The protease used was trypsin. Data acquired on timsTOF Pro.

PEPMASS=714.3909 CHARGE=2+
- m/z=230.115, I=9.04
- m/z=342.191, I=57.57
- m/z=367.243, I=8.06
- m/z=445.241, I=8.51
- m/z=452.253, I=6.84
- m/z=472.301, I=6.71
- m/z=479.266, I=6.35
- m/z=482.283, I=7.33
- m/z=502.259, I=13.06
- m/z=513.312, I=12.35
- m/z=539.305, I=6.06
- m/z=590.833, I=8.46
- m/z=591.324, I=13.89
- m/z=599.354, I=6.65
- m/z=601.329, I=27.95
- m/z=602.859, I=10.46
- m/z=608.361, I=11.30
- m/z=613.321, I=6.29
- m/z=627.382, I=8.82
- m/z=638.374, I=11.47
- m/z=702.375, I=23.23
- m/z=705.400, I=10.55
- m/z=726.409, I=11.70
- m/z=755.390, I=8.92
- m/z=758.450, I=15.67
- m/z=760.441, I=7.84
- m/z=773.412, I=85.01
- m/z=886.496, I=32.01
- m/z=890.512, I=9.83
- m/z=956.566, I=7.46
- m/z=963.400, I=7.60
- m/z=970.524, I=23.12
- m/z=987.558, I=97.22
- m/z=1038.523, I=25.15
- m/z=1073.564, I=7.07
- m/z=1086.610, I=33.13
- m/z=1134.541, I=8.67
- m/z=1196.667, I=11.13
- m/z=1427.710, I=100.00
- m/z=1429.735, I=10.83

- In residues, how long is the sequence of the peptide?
  15 residues.

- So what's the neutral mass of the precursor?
  The value is 1426.767 Da, the product of (m/z − 1.00728) and 2.

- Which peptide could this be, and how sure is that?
  GGVQVTLATVGSKPN (confidence 90%)

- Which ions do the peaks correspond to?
  230.115 y2; 445.241 y4; 502.259 y5; 601.329 y6; 702.375 y7; 773.412 y8; 886.496 y9; 1086.610 y11; 726.409 b8; 970.524 y10-17; 1196.667 y12-18; 590.833 b13-18^2; 591.324 b13-17^2

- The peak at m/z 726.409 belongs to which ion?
  The peak at m/z 726.409 is assigned to b8, which represents the first 8 residues (GGVQVTLA), charge 1+.

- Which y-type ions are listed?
  y2, y4, y5, y6, y7, y8, y9 and y11.

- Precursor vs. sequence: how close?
  theoretical_mz=714.3963; error=-7.5 ppm.

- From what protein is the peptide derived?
  DJ-1/PfpI domain-containing protein (L914_14077, W2MWI6), residues 50 to 64 (other genes whose proteins hold it: 3).